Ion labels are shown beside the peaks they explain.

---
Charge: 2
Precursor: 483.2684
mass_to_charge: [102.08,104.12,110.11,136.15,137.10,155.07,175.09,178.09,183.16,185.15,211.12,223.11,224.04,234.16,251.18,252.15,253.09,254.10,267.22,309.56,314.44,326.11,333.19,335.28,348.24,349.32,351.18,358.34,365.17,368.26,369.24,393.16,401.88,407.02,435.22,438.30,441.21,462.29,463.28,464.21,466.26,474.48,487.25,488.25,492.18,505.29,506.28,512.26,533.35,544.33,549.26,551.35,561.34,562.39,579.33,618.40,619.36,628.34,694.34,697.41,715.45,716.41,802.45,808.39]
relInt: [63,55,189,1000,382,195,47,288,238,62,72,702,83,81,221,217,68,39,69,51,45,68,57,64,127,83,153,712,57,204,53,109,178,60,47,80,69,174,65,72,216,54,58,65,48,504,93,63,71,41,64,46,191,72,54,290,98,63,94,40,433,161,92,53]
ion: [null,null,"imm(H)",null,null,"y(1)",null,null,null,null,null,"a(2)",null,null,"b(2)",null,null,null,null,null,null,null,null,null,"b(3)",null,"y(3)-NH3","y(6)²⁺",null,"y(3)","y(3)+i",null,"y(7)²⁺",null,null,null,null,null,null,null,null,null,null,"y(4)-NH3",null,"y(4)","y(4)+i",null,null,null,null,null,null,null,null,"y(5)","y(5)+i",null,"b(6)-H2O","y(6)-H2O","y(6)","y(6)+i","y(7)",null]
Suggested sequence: YSPLHNVK[+8.0142]
Est. probability: 0.99
Competing matches: none in contention
Modified residues: a heavy SILAC label on K8 | Elemental formula: C38[13C]6H68N10[15N]2O12 | Monoisotopic mass: 964.5222 Da | Precursor mass error: +0.1 ppm | Protein: Prolyl endopeptidase (PREP, P48147) | Location: 614-621

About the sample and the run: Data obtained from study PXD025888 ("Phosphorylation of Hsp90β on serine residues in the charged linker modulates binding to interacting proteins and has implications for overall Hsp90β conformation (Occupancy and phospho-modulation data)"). The analysed material came from Homo sapiens. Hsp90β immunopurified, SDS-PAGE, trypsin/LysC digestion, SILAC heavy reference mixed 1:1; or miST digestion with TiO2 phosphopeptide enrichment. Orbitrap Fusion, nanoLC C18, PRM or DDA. Spectra were acquired on Orbitrap Fusion. Fragment tolerance: 0.5 m/z.